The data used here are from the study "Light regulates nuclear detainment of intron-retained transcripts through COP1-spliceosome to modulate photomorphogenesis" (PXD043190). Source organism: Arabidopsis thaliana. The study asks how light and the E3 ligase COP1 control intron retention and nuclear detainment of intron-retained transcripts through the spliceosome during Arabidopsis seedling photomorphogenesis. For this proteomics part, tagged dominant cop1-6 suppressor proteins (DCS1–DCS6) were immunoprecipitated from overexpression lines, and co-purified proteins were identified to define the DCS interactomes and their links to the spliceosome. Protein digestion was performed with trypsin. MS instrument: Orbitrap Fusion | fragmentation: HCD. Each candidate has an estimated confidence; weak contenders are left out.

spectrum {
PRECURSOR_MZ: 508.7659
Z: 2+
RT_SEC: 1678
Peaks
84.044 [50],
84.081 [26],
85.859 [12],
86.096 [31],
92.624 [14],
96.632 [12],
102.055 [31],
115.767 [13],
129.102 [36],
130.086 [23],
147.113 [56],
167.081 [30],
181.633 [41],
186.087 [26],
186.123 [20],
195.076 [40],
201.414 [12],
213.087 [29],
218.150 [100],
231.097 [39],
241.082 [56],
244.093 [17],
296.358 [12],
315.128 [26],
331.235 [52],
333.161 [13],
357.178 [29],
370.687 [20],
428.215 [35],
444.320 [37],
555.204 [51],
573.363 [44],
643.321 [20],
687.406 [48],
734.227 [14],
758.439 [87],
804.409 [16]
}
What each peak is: imm. E-H2O = 84.044 | imm. K-NH3 = 84.081 | imm. L/I = 86.096 | a1 = 102.055 | y1-H2O = 129.102 | y1-NH3 = 130.086 | y1 = 147.113 | internal-AN = 186.087 | y2 = 218.150 | a2 = 231.097 | b2-H2O = 241.082 | internal-NE = 244.093 | internal-EAN = 315.128 | y3 = 331.235 | internal-NEI = 357.178 | internal-ANEI = 428.215 | y4 = 444.320 | b5-H2O = 555.204 | y5 = 573.363 | y6 = 687.406 | y7 = 758.439
Likeliest peptide: EEANEIIAK, 99%
Modifications: none
Matched intensity: 74%
Bond coverage: 7 of 8